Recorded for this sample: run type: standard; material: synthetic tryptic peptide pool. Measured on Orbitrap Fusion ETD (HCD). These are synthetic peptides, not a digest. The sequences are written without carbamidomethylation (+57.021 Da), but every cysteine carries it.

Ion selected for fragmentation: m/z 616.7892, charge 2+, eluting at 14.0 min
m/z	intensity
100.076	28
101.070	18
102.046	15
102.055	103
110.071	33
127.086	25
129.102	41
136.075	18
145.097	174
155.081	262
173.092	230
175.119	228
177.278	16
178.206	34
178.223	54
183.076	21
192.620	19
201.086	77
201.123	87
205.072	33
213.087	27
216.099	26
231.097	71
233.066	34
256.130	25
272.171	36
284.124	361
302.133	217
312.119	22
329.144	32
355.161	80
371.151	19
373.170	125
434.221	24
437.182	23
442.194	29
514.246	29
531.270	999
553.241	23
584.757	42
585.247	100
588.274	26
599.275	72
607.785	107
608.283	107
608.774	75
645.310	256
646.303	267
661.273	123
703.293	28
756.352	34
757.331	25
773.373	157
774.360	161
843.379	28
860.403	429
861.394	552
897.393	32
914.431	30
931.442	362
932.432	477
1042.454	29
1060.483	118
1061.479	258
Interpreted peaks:
m/z 175.119: y(1) +R
m/z 434.221: y(3) +CV
m/z 531.270: y(4) +P
m/z 645.310: y(5) +N
m/z 773.373: y(6) +Q
m/z 860.403: y(7) +S
m/z 931.442: y(8) +A
m/z 1060.483: y(9) +E
m/z 173.092: b(2) +AT
m/z 302.133: b(3) +E
m/z 373.170: b(4) +A
m/z 514.246: y(4)-NH3
m/z 756.352: y(6)-NH3
m/z 843.379: y(7)-NH3
m/z 155.081: b(2)-H2O
m/z 284.124: b(3)-H2O
m/z 355.161: b(4)-H2O
m/z 442.194: b(5)-H2O
m/z 145.097: a(2)
m/z 607.785: precursor-H2O++
m/z 183.076: EA-H2O internal
m/z 201.086: EA internal
m/z 213.087: TE-H2O internal
m/z 216.099: SQ internal
m/z 231.097: TE internal
m/z 101.070: Q immonium
m/z 102.055: E immonium
m/z 608.283: precursor-H2O++ isotope
m/z 608.774: precursor-H2O++ 2nd isotope
Candidates:
- ATEASQNPCVR (99%)
Elemental formula: C48H81N17O19S; Monoisotopic mass: 1231.5615 Da; Explained intensity: 63%; Bonds covered: 8 of 10; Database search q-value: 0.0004